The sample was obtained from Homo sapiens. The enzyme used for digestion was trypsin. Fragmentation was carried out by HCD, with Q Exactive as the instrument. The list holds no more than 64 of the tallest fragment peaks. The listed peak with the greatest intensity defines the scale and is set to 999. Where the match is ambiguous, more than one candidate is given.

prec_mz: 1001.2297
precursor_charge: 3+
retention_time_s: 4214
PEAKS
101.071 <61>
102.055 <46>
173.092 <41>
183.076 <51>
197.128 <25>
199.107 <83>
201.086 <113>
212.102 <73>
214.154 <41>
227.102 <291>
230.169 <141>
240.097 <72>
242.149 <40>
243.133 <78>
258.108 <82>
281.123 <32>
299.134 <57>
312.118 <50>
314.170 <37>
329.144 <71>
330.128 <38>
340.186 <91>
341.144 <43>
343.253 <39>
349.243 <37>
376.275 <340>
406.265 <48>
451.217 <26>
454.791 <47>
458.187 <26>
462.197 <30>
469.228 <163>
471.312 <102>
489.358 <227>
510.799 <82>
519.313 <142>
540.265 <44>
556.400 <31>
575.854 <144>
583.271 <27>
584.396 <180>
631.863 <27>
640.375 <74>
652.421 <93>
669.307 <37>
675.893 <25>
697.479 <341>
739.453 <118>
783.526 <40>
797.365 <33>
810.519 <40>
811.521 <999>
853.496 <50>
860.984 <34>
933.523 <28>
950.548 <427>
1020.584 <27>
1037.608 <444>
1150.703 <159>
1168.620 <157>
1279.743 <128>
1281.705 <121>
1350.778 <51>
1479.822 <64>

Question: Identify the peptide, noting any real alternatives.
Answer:
* [+229.1629]-LQLLNPEIEAEQILMSPNSYIK[+229.1629]	99%

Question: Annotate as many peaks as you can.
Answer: 811.521 (b5), 1037.608 (b7), 950.548 (y6), 697.479 (b4), 376.275 (y1), 227.102 (internal-PE), 489.358 (y2), 584.396 (b3), 469.228 (internal-PEIE), 1150.703 (b8), 1168.620 (y8), 230.169 (whole tag), 1279.743 (b9), 1281.705 (y9), 739.453 (y4), 201.086 (internal-EA), 471.312 (b2), 652.421 (y3), 340.186 (internal-PEI), 199.107 (internal-PE-CO), 258.108 (internal-EQ), 243.133 (internal-EI), 212.102 (internal-NP), 240.097 (internal-EQ-H2O), 329.144 (internal-AEQ), 1479.822 (b11), 101.071 (Imm-Q), 299.134 (internal-SPN), 1350.778 (b10), 183.076 (internal-EA-H2O), 853.496 (y5), 312.118 (internal-EAE-H2O), 102.055 (Imm-E), 540.265 (internal-PEIEA), 341.144 (internal-NPE), 214.154 (internal-QL-CO), 173.092 (internal-EA-CO), 783.526 (a5), 242.149 (internal-QL), 343.253 (b1), 330.128 (internal-EAE), 314.170 (internal-IEA), 669.307 (internal-PEIEAE), 281.123 (internal-SPN-H2O), 556.400 (a3), 462.197 (internal-PNSY), 933.523 (y6-NH3), 1020.584 (b7-NH3), 458.187 (internal-EAEQ)

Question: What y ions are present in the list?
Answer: y1, y2, y3, y4, y5, y6, y8 and y9.

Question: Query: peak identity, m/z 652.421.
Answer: At m/z 652.421: y3, corresponding to the last 3 residues (YIK), charge 1+.

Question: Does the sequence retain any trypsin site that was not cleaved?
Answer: Missed sites: 0.